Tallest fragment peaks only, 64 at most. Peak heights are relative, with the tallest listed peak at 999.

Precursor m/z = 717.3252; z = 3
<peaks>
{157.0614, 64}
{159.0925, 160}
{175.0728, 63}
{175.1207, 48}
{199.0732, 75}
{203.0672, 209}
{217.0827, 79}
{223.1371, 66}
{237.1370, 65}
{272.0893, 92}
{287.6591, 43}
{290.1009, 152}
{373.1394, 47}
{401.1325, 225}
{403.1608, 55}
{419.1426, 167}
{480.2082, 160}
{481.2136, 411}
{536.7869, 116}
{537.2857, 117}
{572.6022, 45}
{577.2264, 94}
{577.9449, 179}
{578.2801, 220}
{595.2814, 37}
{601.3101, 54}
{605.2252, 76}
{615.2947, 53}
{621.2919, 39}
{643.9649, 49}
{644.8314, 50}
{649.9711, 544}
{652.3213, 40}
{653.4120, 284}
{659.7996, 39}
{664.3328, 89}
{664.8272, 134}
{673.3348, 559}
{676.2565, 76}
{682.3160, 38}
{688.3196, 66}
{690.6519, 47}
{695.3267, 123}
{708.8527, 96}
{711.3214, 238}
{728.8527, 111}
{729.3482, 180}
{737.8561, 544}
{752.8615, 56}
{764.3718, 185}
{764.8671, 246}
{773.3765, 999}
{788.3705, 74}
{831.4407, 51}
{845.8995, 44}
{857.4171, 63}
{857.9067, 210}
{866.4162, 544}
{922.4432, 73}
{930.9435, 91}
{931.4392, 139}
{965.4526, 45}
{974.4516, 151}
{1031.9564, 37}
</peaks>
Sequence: SDSEWAEGSEGGRVEEGRGR
P(correct): 0.99
Modified residues: none
Error: +5.4 ppm
Cleavages seen: 13 of 19
Measured neutral mass: 2148.954 Da
Order not shown by the fragments: G11-E15, G17-G19
Annotation:
159.0925  imm(W)
175.0728  a2
175.1207  y1
199.0732  internal SE-H2O
203.0672  b2
217.0827  internal SE
223.1371  y4++
272.0893  b3-H2O
287.6591  y5++
290.1009  b3
401.1325  b4-H2O
403.1608  internal SEW
419.1426  b4
536.7869  y10++
537.2857  y10++ M+1
577.2264  a5
601.3101  y11++
605.2252  b5
644.8314  y12++
649.9711  y18+++
664.3328  y13-H2O++
664.8272  y13-NH3++
673.3348  y13++
676.2565  b6
688.3196  y19+++
711.3214  precursor-H2O+++
728.8527  y14-H2O++
729.3482  y14-NH3++
737.8561  y14++
764.3718  y15-H2O++
764.8671  y15-NH3++
773.3765  y15++
857.4171  y16-H2O++
857.9067  y16-NH3++
866.4162  y16++
930.9435  y17++
931.4392  y17++ M+1
965.4526  y18-H2O++
974.4516  y18++
1031.9564  y19++

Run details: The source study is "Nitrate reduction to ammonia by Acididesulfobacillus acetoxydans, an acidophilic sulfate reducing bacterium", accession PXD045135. Sample organism: Acididesulfobacillus acetoxydans. The sample: strain: DSM 29876; material: cells; medium: anoxic basal medium with glycerol and yeast extract; time: mid-exponential phase; treatment: sulfate as electron acceptor (20 mM sulfate). Proteins were proteolysed with trypsin. These are HCD spectra acquired on Orbitrap Exploris 480.